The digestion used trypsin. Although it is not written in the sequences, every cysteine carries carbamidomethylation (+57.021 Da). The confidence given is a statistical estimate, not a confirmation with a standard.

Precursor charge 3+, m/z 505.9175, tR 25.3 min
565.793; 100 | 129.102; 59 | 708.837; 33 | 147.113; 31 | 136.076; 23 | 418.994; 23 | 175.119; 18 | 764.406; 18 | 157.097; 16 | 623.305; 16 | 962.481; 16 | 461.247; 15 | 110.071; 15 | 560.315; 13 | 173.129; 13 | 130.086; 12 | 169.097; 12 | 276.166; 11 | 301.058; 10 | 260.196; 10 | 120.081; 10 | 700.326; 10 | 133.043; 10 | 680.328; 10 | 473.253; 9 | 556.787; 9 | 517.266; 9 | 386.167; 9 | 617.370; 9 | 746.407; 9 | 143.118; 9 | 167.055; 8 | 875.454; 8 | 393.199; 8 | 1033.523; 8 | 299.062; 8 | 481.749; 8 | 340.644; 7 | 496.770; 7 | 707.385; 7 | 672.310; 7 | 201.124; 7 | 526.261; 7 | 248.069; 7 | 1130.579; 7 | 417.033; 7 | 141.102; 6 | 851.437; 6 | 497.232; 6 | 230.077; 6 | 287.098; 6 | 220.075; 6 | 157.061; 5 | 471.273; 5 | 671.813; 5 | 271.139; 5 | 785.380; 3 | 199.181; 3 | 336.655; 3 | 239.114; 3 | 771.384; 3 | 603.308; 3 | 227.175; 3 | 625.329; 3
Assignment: VGNDPASEESKNLR
Est. probability: 99%
Elemental formula: C61H102N20O25 | Precursor mass error: -1.2 ppm | Cleavages seen: 10 of 13 | Measured neutral mass: 1514.731 Da | Stretches of unproven order: S10-L13
Fragment ions: y10 2+ (565.79); a2 (129.10); y13 2+ (708.84); y1 (175.12); b2 (157.10); y11 2+ (623.31); y8 (962.48); PA internal (169.10); y13-NH3 2+ (700.33); y12 2+ (680.33); y10-H2O 2+ (556.79); y9 2+ (517.27); b4 (386.17); y5 (617.37); y6 (746.41); y7 (875.45); y9 (1033.52); y8 2+ (481.75); y12-NH3 2+ M+1 (672.31); y10 (1130.58); PA-CO internal (141.10); ND internal (230.08); GND internal (287.10); y12-NH3 2+ (671.81); b3 (271.14)